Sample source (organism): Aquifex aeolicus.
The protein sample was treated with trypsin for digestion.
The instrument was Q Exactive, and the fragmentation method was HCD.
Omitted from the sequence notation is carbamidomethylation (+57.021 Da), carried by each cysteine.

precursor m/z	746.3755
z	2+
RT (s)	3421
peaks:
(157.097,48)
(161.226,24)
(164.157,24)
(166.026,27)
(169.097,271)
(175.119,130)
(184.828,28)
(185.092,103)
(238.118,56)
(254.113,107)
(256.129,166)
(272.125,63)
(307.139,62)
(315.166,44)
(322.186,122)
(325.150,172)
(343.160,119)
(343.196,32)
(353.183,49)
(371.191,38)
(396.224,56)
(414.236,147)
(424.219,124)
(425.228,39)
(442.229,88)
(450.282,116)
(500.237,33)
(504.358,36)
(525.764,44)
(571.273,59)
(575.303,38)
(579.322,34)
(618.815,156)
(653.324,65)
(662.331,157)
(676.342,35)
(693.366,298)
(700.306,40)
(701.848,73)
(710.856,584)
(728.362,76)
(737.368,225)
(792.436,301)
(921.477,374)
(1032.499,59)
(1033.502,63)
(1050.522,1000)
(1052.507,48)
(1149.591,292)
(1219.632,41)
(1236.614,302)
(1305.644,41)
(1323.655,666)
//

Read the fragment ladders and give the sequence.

A precursor at m/z 746.3755 with charge 2+ means a neutral mass of 1490.736 Da.

y ladder from the C-terminus, baseline water + proton = 19.018:
y1 175.119: +156.101 = R
y2 322.186: +147.067 = F
y3 450.282: +128.096 = K
y4 579.322: +129.040 = E
y5 693.366: +114.044 = N
y6 792.436: +99.070 = V
y7 921.477: +129.041 = E
y8 1050.522: +129.045 = E
y9 1149.591: +99.069 = V
y10 1236.614: +87.023 = S
y11 1323.655: +87.041 = S
Taking the last y ion from MH+ leaves 168.09 = tentatively A + P, order unknown

b series | from N-terminus | start H+ (1.007):
b2 169.097: +168.090 = tentatively A + P, order unknown
b3 256.129: +87.032 = S
b4 343.160: +87.031 = S
b5 442.229: +99.069 = V
b6 571.273: +129.044 = E

Combined: <168.090>SSVEEVNEKFR. These steps give only the mass of each gap.

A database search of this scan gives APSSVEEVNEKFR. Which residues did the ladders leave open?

- AP: calculated 168.090, observed 168.090
The whole peptide comes to 1490.737 Da, against 1490.736 measured.

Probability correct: 99%
Fragment annotation:
175.12	y1
322.19	y2
450.28	y3
579.32	y4
693.37	y5
792.44	y6
921.48	y7
1050.52	y8
525.76	y8++
1149.59	y9
575.30	y9++
1236.61	y10
618.82	y10++
1323.66	y11
662.33	y11++
710.86	y12++
169.10	b2
256.13	b3
343.16	b4
442.23	b5
571.27	b6
676.34	y5-NH3
1032.50	y8-H2O
1033.50	y8-NH3
1305.64	y11-H2O
653.32	y11-H2O++
701.85	y12-H2O++
238.12	b3-H2O
325.15	b4-H2O
424.22	b5-H2O
315.17	a4
414.24	a5
737.37	parent-H2O++
157.10	internal PS-CO
185.09	internal PS
254.11	internal PSS-H2O
272.13	internal PSS
371.19	internal PSSV
500.24	internal PSSVE